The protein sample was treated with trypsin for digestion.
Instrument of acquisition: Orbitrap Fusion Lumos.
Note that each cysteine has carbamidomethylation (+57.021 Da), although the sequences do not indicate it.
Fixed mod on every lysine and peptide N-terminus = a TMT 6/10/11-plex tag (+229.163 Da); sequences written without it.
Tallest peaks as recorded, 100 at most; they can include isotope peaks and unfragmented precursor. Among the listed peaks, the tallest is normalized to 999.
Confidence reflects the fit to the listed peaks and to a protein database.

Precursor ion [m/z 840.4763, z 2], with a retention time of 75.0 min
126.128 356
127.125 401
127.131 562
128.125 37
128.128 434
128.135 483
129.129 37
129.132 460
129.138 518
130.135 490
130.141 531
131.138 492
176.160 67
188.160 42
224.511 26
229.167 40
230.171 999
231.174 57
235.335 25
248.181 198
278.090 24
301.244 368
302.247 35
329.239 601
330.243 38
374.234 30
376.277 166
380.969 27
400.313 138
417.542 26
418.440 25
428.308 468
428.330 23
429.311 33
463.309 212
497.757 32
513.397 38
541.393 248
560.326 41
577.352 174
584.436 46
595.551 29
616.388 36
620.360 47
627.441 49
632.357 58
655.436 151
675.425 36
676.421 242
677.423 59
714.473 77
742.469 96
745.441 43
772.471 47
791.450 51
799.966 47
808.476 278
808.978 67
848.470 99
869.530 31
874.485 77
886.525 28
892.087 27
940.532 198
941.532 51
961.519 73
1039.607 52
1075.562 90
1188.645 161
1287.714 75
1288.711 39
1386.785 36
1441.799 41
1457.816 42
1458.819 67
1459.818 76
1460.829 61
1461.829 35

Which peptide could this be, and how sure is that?
VVLNSM(+15.99)DVNSK (confidence 99%)

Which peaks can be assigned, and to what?
230.17 whole tag; 329.24 b1; 127.13 reporter; 130.14 reporter; 129.14 reporter; 131.14 reporter; 130.14 reporter; 128.14 reporter; 428.31 b2; 129.13 reporter; 128.13 reporter; 127.13 reporter; 301.24 a1; 126.13 reporter; 808.48 p-CH4SO 2+; 541.39 b3; 676.42 y4; 463.31 y2; 940.53 b7-CH4SO; 577.35 y3; 376.28 y1; 1188.65 y9-CH4SO; 655.44 b4; 400.31 a2; 742.47 b5; 1075.56 y8-CH4SO; 874.49 y6-CH4SO; 714.47 a5; 1287.71 y10-CH4SO; 961.52 y7-CH4SO; 808.98 p-CH4SO 2+ isotope; 677.42 y4 isotope; 231.17 whole tag isotope; 1039.61 b8-CH4SO; 941.53 b7-CH4SO isotope; 791.45 y5; 627.44 a4; 560.33 y3-NH3; 1288.71 y10-CH4SO isotope; 330.24 b1 isotope; 513.40 a3; 128.13 reporter; 129.13 reporter; 302.25 a1 isotope; 429.31 b2 isotope

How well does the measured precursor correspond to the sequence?
Theoretical m/z = 840.4738, thus error = +3.0 ppm.

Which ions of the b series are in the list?
b1, b2, b3, b4 and b5.

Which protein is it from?
Tyrosine-protein phosphatase non-receptor type substrate 1 (Sirpa, P97797), residues 216 to 226.

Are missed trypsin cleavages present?
None.